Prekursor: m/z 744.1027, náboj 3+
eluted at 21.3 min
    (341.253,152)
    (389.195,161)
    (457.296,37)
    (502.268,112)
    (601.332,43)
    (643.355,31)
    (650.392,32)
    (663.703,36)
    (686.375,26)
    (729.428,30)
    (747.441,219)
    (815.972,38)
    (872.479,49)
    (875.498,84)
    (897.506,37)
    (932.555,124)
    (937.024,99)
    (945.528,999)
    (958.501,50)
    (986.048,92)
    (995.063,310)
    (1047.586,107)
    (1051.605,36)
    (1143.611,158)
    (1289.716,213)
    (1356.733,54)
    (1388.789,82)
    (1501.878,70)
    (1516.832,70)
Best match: KLVPYQIVNKDGKPYIQVK (firm, 99%)
Theoretical neutral mass: 2229.2885 Da
Precursor error: -1.0 ppm
Bonds covered: 10 of 18
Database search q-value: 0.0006
Order not shown by the fragments: P4-Q6, N9-K10, G12-K13, Y15-K19
Fragment annotation:
    (341.253,152) b3
    (389.195,161) ?
    (457.296,37) ?
    (502.268,112) PYQI internal
    (601.332,43) PYQIV internal
    (643.355,31) ?
    (650.392,32) y5
    (663.703,36) ?
    (686.375,26) y12-NH3++
    (729.428,30) b6
    (747.441,219) y6
    (815.972,38) ?
    (872.479,49) ?
    (875.498,84) ?
    (897.506,37) ?
    (932.555,124) y8
    (937.024,99) y16-NH3++
    (945.528,999) y16++
    (958.501,50) ?
    (986.048,92) y17-H2O++
    (995.063,310) y17++
    (1047.586,107) y9
    (1051.605,36) y18++
    (1143.611,158) ?
    (1289.716,213) y11
    (1356.733,54) ?
    (1388.789,82) y12
    (1501.878,70) y13
    (1516.832,70) ?

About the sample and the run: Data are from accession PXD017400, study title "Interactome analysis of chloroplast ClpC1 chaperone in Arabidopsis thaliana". Organism of origin: Arabidopsis thaliana. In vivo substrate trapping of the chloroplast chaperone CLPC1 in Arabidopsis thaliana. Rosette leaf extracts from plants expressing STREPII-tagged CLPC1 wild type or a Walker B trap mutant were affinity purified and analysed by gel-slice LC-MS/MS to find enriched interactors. The sample: material: rosette leaf, StrepTactin affinity eluate. The digest was prepared with trypsin. MS used: Q Exactive.